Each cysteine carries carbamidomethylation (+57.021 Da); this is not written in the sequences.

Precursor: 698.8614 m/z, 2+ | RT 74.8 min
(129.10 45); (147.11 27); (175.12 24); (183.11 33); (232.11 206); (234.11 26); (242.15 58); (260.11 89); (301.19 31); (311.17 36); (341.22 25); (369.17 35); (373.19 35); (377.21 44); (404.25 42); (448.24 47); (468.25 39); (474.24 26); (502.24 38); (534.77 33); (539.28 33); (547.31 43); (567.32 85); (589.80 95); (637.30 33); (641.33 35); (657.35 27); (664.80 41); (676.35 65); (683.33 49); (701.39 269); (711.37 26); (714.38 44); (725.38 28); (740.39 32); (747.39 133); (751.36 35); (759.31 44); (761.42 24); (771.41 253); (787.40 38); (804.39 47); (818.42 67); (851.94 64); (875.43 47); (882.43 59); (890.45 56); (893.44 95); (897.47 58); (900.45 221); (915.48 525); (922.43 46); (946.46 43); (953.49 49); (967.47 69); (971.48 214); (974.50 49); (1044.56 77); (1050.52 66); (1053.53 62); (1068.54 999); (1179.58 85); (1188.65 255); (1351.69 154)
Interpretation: VTQPAEGFYSGIK
Assignment confidence: confident
Modifications: none; Molecular formula: C64H97N15O20; Error: +3.4 ppm; Intensity explained: 42%; Cleavages seen: 8 of 12; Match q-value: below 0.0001; Source protein: Uncharacterized protein (BN1205_063400, B9Q6V9); Taxon: Toxoplasma gondii; Order taken from the database: V1-Q3, S10-I12
Peak identities:
y1-H2O 129.10
y1 147.11
b2-H2O 183.11
a3 301.19
b3-H2O 311.17
y4 404.25
y10++ 534.77
y5 567.32
y11-H2O++ 589.80
b7 683.33
y6 714.38
y7 771.41
y8-H2O 882.43
y8 900.45
y9 971.48
y10-H2O 1050.52
y10 1068.54
y11-NH3 1179.58
Likely co-fragmented peptide: CVIQVAAYGSKPAAEVATEK (3+, m/z 698.03): b2 260.11, b3 373.19, y3 377.21, y4 448.24, y5 547.31, y6 676.35, y7 747.39, y9 915.48

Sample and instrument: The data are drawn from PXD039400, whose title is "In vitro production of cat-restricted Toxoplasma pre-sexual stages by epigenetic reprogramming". Organisms in this study: Homo sapiens and Toxoplasma gondii RH. The sample: strain: RH AP2XII-1 mAID / AP2XI-2 mAID; material: infected human foreskin fibroblast cells; genotype: AP2XII-1 and AP2XI-2 conditional double knockdown (auxin-inducible degron); treatment: indole-3-acetic acid (AP2 depletion); time: 48 h; medium: DMEM with 10% fetal bovine serum. Proteins were cut into peptides with trypsin. Spectra were acquired on Q Exactive HF.